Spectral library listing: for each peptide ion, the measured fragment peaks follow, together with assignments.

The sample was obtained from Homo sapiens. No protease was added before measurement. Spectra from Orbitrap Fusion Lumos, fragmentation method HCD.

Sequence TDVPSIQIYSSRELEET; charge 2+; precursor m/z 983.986
110.07 67
120.07 74 y1
120.08 87
129.10 185
136.08 124 Y immonium
157.10 127 internal PS-28
167.08 192 internal PS-18
169.13 53
171.08 88
178.26 380
185.09 372 internal PS
189.09 105 a2
217.08 547 b2
231.10 191 y2-18
242.15 121 internal IQ
270.18 64
280.17 262 internal PSI-18
298.18 167 internal PSI
315.20 86
316.15 203 b3
329.18 65 internal SIQ
342.13 64
398.24 60
413.20 55 b4
426.23 529 internal PSIQ
482.22 63 b5-18
496.24 67
511.32 52
514.25 71
539.32 187 internal PSIQI
581.30 54
702.37 108
766.88 102
767.39 113
776.38 89 y6
817.91 59
826.41 169 y14^2
826.91 195 y14^2+i
863.41 178 y7
865.41 75
950.44 435 y8
978.49 57
994.45 90
1095.51 56
1096.50 59
1106.54 64
1107.54 108
1108.53 66
1113.51 999 y9
1226.59 606 y10
1235.60 70
1236.59 69
1274.67 77
1336.64 67 y11-18
1337.63 195 y11-17
1354.65 748 y11
1403.72 79
1404.72 79
1467.73 158 y12
1554.77 168 y13
1555.77 205 y13+i
1589.82 59 b14
1651.82 437 y14
1652.82 523 y14+i
Probability correct: 99%

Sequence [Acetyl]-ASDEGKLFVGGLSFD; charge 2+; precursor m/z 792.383
110.07 109
120.08 27
120.08 999 F immonium
129.07 31
129.10 533
130.06 30
136.08 399
138.05 68
155.08 80
169.10 46
169.13 49
178.26 664
181.10 28
183.11 67
184.07 58
186.12 81
200.14 81
201.09 27 b2
201.12 47
203.07 71
204.09 59
207.11 357
212.10 79
213.12 54
226.12 84
226.15 48
228.13 67 internal GGL
235.11 185
240.13 83
245.08 32
281.11 167 y2
283.18 52
297.16 69
298.10 51 b3-18
316.11 47 b3
331.14 27
332.11 30 internal SDE
368.14 31 y3
390.21 88
412.22 45
444.22 30
445.16 67 b4
545.35 28
602.36 60
658.32 55
725.35 54 b7-18
739.63 57
743.35 127 b7
745.35 31
778.39 58
789.42 28
826.41 131
844.42 86
853.65 27
874.20 28
875.79 28
876.44 75
890.42 133 b8
971.48 53 b9-18
989.49 59 b9
1103.55 77 b11
1209.54 85
1285.64 56 b13-18
1286.64 61 b13-18+i
Probability correct: 99%

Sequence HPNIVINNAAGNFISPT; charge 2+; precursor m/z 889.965
110.07 255 H immonium
115.09 88
120.08 556 F immonium
127.09 104
129.07 76 internal AG
129.10 967
130.05 81
136.08 450
141.07 92
141.10 105
155.08 173
157.10 158 internal SP-28
159.08 77
159.09 125
169.10 125
169.13 198
171.08 81
178.26 673
185.09 153 internal SP
187.07 88
197.13 129
199.11 106 y2-18
212.10 267 internal PN
217.12 999 y2
226.12 101
227.10 120
234.13 87
235.12 167 b2
240.13 96
269.12 98
283.18 158
286.14 174 y3-18
298.14 101
304.15 313 y3
325.19 96 internal PNI
331.15 81 b3-18
337.19 78
451.75 137 b8^2
487.26 197 b9^2
561.31 133 b5
672.84 144 b13-18^2
674.40 110 b6
681.85 216 b13^2
788.44 92 b7
851.04 84
873.97 82
938.47 90
967.49 113
973.53 145 b9
986.50 76
991.50 84
995.50 80
1044.57 122 b10
1073.53 77
1081.53 77
1084.54 101
1094.55 80
1112.55 100
1135.57 78
1181.59 77
1215.62 167 b12
1362.69 126 b13
1475.78 96 b14
1544.81 82 y15
Probability correct: 99%

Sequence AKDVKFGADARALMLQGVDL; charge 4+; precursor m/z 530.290
110.07 93
120.08 289 F immonium
129.10 727 internal GV-28
132.10 427 y1
136.08 163
141.10 52
157.10 85 internal GV
166.09 48
178.25 58
178.26 120
183.11 83 b2-17
184.07 51
186.09 60 internal QG
187.11 126 internal DV-28
200.14 106 b2
201.12 298
212.09 87
215.10 92 internal DV
229.12 167 y2-18
240.13 56
247.13 742 y2
272.12 129 internal GVD
297.16 105 b3-18
315.17 87 b3
400.18 53 internal QGVD
414.24 79 b4
448.59 50 b13^3
474.28 49
488.28 129
492.27 152 b14^3
494.79 77
502.24 54
518.96 46
523.80 55
526.30 50
535.64 110
535.97 126
542.33 59 b5
551.33 130
563.65 48
572.65 164 b16^3
572.98 202 b16^3+i
586.31 71
588.57 49
591.65 117 b17^3
615.84 48 b12^2
617.00 64
624.86 239
658.38 79
672.38 201 b13^2
689.40 47 b6
699.89 86
709.92 81
737.90 999 b14^2
758.90 73
780.44 124
794.44 850 b15^2
802.95 110
858.47 256 b16^2
873.48 56
878.47 122 b17-17^2
886.98 829 b17^2
932.48 87 b9
988.57 65
Probability correct: 99%

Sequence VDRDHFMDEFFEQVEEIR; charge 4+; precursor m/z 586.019
110.07 149 H immonium
120.08 999 F immonium
129.07 52
129.10 406
133.09 203
136.08 363
151.05 59
151.06 123
151.07 134
151.08 402
151.09 267
151.10 190
151.11 128
151.12 93
175.12 64 y1
177.11 58
178.25 197
178.26 402
184.07 467
201.12 57
240.10 112
277.12 107 internal EF
284.18 103
288.20 140 y2
417.25 171 y3
418.30 221
508.72 191 b8^2
509.22 193 b8^2+i
528.28 55 y4-18
546.29 707 y4
559.24 108
568.35 54
573.24 690 b9^2
573.29 54
576.44 55
577.31 56
577.81 104
580.33 54
591.85 54
605.56 109
622.20 50
632.78 249
634.66 57
645.36 477 y5
646.77 693 b10^2
656.96 52
664.21 55
668.11 59
690.75 103
716.62 51
718.44 52
720.31 211 b11^2
724.36 50
756.39 126 y6-17
773.42 170 y6
784.83 134 b12^2
785.33 166 b12^2+i
849.36 56
867.42 152
901.40 57 b7
902.47 50
1145.47 58 b9
1292.54 61 b10
1293.55 108
Probability correct: 99%

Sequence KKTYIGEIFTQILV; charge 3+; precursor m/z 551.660
110.07 427
118.09 236 y1
120.08 999 F immonium
129.07 128
129.10 571 b2^2
133.09 65
136.08 571 Y immonium
151.05 96
151.06 109
151.07 169
151.08 377
151.09 342
151.10 179
151.11 125
151.12 58
159.09 134
169.13 132
173.09 110
178.26 422
178.27 199
181.10 60
184.07 417
185.16 114
197.13 100
209.09 97
212.10 59 internal TQ-18
215.14 146
221.08 59
226.12 95
227.10 59
230.11 191 internal TQ
231.17 348 y2
233.16 63
237.13 129
240.10 62
261.16 106 b4^2
300.16 109 internal IGE
345.22 107
409.29 112
464.24 61
540.81 101 b9^2
543.67 60
545.95 118
546.30 130
547.29 56
582.33 225 b10-18^2
590.84 84
591.33 118 b10^2
598.82 106
599.84 142
620.88 61
633.35 57
634.39 116 b5
646.36 255 b11-18^2
655.36 630 b11^2
657.72 117
664.75 58
689.89 94
697.91 127
703.40 64 y6-17
711.90 211 b12^2
741.44 112
820.46 124 b7
1309.71 157 b11
Probability correct: 99%